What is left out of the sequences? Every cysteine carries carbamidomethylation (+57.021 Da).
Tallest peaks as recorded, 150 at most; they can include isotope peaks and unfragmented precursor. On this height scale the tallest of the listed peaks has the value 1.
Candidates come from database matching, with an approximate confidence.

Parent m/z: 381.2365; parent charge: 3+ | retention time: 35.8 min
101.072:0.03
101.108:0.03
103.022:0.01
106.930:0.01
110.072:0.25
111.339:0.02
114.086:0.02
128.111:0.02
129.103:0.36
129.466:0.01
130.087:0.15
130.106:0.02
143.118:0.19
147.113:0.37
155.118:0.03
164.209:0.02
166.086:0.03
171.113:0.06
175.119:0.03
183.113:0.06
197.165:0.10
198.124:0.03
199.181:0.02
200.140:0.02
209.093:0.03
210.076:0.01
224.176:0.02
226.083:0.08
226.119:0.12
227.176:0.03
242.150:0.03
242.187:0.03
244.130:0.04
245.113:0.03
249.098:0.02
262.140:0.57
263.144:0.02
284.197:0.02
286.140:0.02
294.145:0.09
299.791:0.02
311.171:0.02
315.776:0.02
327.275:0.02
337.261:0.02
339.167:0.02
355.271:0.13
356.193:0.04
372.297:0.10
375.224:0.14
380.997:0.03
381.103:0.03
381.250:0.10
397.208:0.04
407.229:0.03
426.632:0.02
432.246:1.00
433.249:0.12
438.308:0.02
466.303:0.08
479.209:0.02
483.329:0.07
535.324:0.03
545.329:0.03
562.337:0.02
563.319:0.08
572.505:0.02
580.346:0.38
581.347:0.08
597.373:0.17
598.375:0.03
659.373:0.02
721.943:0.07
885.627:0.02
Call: KLLQNIGIDK 99%
Modified residues: none
Precursor mass error: +0.9 ppm
Share of listed intensity explained: 72%
Protein match: Zinc transporter ZIP6 (SLC39A6, Q13433)
Organism: Homo sapiens
Precursor neutral mass: 1140.688 Da
Assigned peaks:
- immonium Q, 101.072
- a1, 101.108
- y1-H2O, 129.103
- y1-NH3, 130.087
- y1-H2O isotope, 130.106
- internal-IG-CO, 143.118
- y1, 147.113
- internal-IG, 171.113
- internal-LL-CO, 199.181
- b2-H2O, 224.176
- internal-LL, 227.176
- internal-LQ, 242.150
- b2, 242.187
- y2-H2O, 244.130
- y2-NH3, 245.113
- y2, 262.140
- y2 isotope, 263.144
- internal-IGI, 284.197
- internal-GID, 286.140
- a3, 327.275
- b3-H2O, 337.261
- b3, 355.271
- internal-LQN, 356.193
- y3, 375.224
- y4, 432.246
- y4 isotope, 433.249
- b4-NH3, 466.303
- b4, 483.329
- y5, 545.329
- b5-NH3, 580.346
- b5-NH3 isotope, 581.347
- b5, 597.373
- b5 isotope, 598.375
- y6, 659.373

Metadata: The sample was obtained from Homo sapiens. Sample conditions: strain: U2OS; material: cells; method: Q Exactive HF; fraction: F2. Digestion of the proteins employed trypsin. The data were collected using HCD fragmentation.